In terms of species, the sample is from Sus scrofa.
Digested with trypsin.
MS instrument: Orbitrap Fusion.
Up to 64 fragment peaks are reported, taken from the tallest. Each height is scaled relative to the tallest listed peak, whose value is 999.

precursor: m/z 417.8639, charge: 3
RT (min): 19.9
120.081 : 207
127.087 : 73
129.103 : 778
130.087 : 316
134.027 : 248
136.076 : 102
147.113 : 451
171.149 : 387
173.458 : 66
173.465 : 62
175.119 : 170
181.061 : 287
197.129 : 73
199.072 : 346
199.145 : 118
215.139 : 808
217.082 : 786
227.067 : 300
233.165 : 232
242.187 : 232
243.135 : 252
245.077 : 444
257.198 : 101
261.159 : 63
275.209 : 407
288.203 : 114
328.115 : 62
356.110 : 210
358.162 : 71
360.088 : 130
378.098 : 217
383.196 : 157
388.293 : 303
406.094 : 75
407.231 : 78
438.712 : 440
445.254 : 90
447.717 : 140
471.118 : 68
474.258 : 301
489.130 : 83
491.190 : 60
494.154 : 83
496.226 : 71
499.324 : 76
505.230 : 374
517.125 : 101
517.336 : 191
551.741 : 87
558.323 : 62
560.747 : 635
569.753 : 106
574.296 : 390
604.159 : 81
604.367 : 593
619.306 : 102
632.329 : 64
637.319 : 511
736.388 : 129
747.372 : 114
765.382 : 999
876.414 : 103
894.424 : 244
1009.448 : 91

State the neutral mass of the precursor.
1250.570 Da, from (m/z − 1.00728) × 3.

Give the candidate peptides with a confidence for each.
LEDEC[+58.0055]SELKK (0.99)

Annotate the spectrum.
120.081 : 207 ?
127.087 : 73 ?
129.103 : 778 y1-H2O
130.087 : 316 y1-NH3
134.027 : 248 ?
136.076 : 102 ?
147.113 : 451 y1
171.149 : 387 ?
173.458 : 66 ?
173.465 : 62 ?
175.119 : 170 ?
181.061 : 287 ?
197.129 : 73 ?
199.072 : 346 internal SE-H2O
199.145 : 118 ?
215.139 : 808 a2
217.082 : 786 internal SE
227.067 : 300 internal ED-H2O
233.165 : 232 ?
242.187 : 232 internal LK
243.135 : 252 b2
245.077 : 444 internal ED
257.198 : 101 y2-H2O
261.159 : 63 ?
275.209 : 407 y2
288.203 : 114 ?
328.115 : 62 ?
356.110 : 210 ?
358.162 : 71 b3
360.088 : 130 internal EC[+58.0055]S-H2O
378.098 : 217 internal EC[+58.0055]S
383.196 : 157 y6++
388.293 : 303 y3
406.094 : 75 internal DEC[+58.0055]
407.231 : 78 ?
438.712 : 440 y7-H2O++
445.254 : 90 ?
447.717 : 140 y7++
471.118 : 68 ?
474.258 : 301 ?
489.130 : 83 ?
491.190 : 60 ?
494.154 : 83 ?
496.226 : 71 y8-H2O++
499.324 : 76 y4-H2O
505.230 : 374 y8++
517.125 : 101 ?
517.336 : 191 y4
551.741 : 87 ?
558.323 : 62 ?
560.747 : 635 y9-H2O++
569.753 : 106 y9++
574.296 : 390 ?
604.159 : 81 ?
604.367 : 593 y5
619.306 : 102 ?
632.329 : 64 ?
637.319 : 511 ?
736.388 : 129 ?
747.372 : 114 y6-H2O
765.382 : 999 y6
876.414 : 103 y7-H2O
894.424 : 244 y7
1009.448 : 91 y8